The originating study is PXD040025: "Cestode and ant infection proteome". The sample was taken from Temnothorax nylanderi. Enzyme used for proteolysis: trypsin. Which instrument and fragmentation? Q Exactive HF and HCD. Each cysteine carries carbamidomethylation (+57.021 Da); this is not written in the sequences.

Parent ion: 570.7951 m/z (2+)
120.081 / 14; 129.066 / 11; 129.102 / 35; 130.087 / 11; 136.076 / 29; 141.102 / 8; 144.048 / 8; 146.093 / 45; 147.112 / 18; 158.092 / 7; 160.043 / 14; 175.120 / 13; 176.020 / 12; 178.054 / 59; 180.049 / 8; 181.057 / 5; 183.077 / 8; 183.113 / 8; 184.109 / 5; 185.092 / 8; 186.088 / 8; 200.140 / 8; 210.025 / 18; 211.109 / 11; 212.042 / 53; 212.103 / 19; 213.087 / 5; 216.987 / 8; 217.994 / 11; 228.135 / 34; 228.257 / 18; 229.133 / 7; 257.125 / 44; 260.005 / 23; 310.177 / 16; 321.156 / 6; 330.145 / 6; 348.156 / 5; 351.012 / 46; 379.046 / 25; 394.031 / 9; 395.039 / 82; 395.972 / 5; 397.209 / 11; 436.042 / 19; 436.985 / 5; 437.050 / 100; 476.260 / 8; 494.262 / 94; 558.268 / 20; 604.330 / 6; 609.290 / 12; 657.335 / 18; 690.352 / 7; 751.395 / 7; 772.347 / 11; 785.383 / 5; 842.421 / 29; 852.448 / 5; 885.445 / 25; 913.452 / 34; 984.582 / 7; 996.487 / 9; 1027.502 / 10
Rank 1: LNAGQVGYYR
How sure: almost certain
Lower-ranked matches: none
Chemical formula: C51H77N15O15 | Theoretical neutral mass: 1139.5724 Da | Mass error: +2.9 ppm | Cleavages seen: 7 of 9 | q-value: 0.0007
Explained peaks:
Y immonium 136.08
y1-NH3 158.09
y1 175.12
a2 200.14
b2-NH3 211.11
b2 228.14
y2-NH3 321.16
y4 558.27
y5 657.34
y6 785.38
y7 842.42
y8 913.45
y9 1027.50